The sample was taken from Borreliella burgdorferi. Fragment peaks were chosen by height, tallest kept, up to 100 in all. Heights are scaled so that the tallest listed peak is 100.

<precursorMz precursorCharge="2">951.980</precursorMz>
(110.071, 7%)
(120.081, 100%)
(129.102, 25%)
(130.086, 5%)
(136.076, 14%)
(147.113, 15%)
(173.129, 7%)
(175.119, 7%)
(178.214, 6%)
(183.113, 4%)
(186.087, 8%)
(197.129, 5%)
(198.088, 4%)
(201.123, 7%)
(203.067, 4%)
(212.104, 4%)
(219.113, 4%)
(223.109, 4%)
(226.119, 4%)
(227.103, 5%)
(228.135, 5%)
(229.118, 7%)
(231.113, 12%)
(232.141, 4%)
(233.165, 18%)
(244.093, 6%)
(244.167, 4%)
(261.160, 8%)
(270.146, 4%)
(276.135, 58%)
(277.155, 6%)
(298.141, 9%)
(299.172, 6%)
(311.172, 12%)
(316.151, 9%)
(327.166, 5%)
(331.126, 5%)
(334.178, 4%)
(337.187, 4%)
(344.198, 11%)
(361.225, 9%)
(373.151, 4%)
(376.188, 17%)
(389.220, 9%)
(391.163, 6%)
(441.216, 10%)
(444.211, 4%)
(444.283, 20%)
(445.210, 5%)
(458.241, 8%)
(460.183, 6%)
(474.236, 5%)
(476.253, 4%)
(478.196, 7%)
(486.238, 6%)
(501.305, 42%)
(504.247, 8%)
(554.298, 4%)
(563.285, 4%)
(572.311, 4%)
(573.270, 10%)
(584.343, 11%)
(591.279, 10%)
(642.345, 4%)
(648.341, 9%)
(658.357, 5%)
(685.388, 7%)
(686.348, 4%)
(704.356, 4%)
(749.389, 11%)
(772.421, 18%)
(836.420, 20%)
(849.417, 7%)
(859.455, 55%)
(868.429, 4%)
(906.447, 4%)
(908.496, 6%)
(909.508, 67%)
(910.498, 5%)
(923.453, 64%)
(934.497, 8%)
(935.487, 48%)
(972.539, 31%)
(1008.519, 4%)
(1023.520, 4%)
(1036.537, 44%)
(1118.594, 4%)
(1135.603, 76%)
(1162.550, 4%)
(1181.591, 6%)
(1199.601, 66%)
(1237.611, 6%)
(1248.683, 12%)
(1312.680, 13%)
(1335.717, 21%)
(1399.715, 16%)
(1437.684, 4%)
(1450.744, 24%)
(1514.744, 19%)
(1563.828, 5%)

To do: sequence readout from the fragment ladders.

The neutral mass of the precursor (m/z 951.980, 2+) is 1901.945 Da.

y series from the C-terminal end, starting value H2O + H+ (19.018):
y1 147.113: +128.095 = K
y 444.283: +297.170 = an unresolved gap
y 501.305: +57.022 = G
y 648.341: +147.036 = M(+15.99)
y 749.389: +101.048 = T
y 836.420: +87.031 = S
y 923.453: +87.033 = S
y 1036.537: +113.084 = L/I
y 1199.601: +163.064 = Y
y 1312.680: +113.079 = L/I
y 1399.715: +87.035 = S
y 1514.744: +115.029 = D
From the last y ion up to MH+: 388.21 = an unresolved gap

The b ladder begins at 1.007 (a proton) and is read from the N-terminus:
b 276.135: +275.128 = possibly F + Q, or K + M(+15.99) (order not shown)
b 389.220: +113.085 = L/I
b 504.247: +115.027 = D
b 591.279: +87.032 = S
b 704.356: +113.077 = L/I

Combined: [275.128 Da]LDSLYLSSTM(ox)G[297.170 Da]K. These steps give only the mass of each gap. L = Leu or Ile.

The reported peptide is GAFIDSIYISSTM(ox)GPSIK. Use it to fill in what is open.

275.128 = GAF (calculated 275.127)
297.170 = PSI (calculated 297.169)
The whole peptide comes to 1901.944 Da, against 1901.945 measured.

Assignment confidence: 99%
Assignments: 147.11 is y(1), 444.28 is y(4), 501.31 is y(5), 648.34 is y(6), 749.39 is y(7), 836.42 is y(8), 923.45 is y(9), 1036.54 is y(10), 1199.60 is y(11), 1312.68 is y(12), 1399.72 is y(13), 1514.74 is y(14), 276.14 is b(3), 389.22 is b(4), 504.25 is b(5), 591.28 is b(6), 704.36 is b(7), 129.10 is y(1)-H2O, 130.09 is y(1)-NH3, 584.34 is y(6)-CH4SO, 685.39 is y(7)-CH4SO, 772.42 is y(8)-CH4SO, 859.46 is y(9)-CH4SO, 972.54 is y(10)-CH4SO, 1135.60 is y(11)-CH4SO, 1181.59 is y(11)-H2O, 1248.68 is y(12)-CH4SO, 1335.72 is y(13)-CH4SO, 1450.74 is y(14)-CH4SO, 1563.83 is y(15)-CH4SO, 486.24 is b(5)-H2O, 573.27 is b(6)-H2O, 686.35 is b(7)-H2O, 849.42 is b(8)-H2O, 1237.61 is b(12)-H2O, 361.23 is a(4), 476.25 is a(5), 563.29 is a(6), 173.13 is SI-CO internal, 183.11 is SI-H2O internal, 201.12 is SI internal, 203.07 is DS internal, 219.11 is AF internal, 229.12 is ID internal, 233.17 is FI-CO internal, 261.16 is FI internal, 277.16 is IY internal, 298.14 is IDS-H2O internal, 316.15 is IDS internal, 376.19 is FID internal, 120.08 is F immonium, 136.08 is Y immonium